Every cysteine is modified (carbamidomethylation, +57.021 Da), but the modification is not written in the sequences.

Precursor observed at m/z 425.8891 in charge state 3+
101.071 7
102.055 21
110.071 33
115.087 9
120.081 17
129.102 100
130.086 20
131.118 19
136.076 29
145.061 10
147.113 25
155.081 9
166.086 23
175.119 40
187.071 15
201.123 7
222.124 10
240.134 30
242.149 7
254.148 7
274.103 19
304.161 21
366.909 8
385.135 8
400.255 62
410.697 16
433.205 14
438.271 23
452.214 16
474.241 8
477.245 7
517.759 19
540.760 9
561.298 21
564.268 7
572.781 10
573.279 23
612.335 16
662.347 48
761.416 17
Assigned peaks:
175.12 y1 +R
304.16 y2 +E
433.21 y3 +E
561.30 y4 +K
662.35 y5 +T
761.42 y6 +V
474.24 y8++ +GE
517.76 y9++ +S
242.15 b2 +LQ
572.78 y10-H2O++
573.28 y10-NH3++
274.10 internal SGE
101.07 immonium Q
102.06 immonium E
Best match: LQSGEVTKEER, firm
Mods: none | Monoisotopic mass: 1274.6466 Da | Precursor mass error: -0.9 ppm | Share of listed intensity explained: 34% | Source protein: Putative monooxygenase p33MONOX (KIAA1191, Q96A73) | Location: 157-167 | Species: Homo sapiens | Residues the ladder does not order: L1-Q2, G4-E5

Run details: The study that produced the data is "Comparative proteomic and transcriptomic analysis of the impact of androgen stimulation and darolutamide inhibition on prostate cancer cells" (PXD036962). The sample was prepared from Homo sapiens. Sample details: strain: VCaP; material: prostate cancer cell line. The proteins underwent trypsin digestion. Mass spectrometer: Q Exactive Plus. Fragmentation method: HCD.